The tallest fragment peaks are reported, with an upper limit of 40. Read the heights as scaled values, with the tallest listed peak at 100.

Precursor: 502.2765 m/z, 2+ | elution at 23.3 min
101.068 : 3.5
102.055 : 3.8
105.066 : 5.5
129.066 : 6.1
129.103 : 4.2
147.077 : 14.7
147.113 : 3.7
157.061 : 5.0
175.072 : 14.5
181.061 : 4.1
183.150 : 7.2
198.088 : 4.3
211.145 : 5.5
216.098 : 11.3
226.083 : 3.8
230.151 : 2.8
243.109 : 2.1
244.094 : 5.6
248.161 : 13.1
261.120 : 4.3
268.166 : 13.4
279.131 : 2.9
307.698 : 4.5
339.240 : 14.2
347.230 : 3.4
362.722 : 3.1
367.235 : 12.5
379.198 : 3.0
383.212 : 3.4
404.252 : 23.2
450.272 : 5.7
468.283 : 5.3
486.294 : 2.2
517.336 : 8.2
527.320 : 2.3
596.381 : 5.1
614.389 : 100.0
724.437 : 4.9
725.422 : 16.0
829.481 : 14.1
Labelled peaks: y6 (614.389), y4 (404.252), y7-NH3 (725.422), a2 (147.077), b2 (175.072), y8 (829.481), internal PIG (268.166), y2 (248.161), internal PIGV (367.235), internal SQ (216.098), y5 (517.336), internal PI-CO (183.150), b3-H2O (244.094), internal PI (211.145), internal PIGVT (468.283), y6-H2O (596.381), b2-H2O (157.061), y7-H2O (724.437), y6++ (307.698), internal SQ-H2O (198.088), y1-H2O (129.103), y1 (147.113), y3 (347.230), y7-H2O++ (362.722), y2-H2O (230.151)
Proposed sequence: SSSQPIGVTK
Reliability: 99%
Modified residues: none
Theoretical neutral mass: 1002.5346 Da
Share of listed intensity explained: 82%
Organism: Homo sapiens

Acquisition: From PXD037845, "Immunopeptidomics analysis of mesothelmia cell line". The analysed material came from Homo sapiens. Prep note: protease digestion skipped. For these measurements the instrument was Orbitrap Fusion.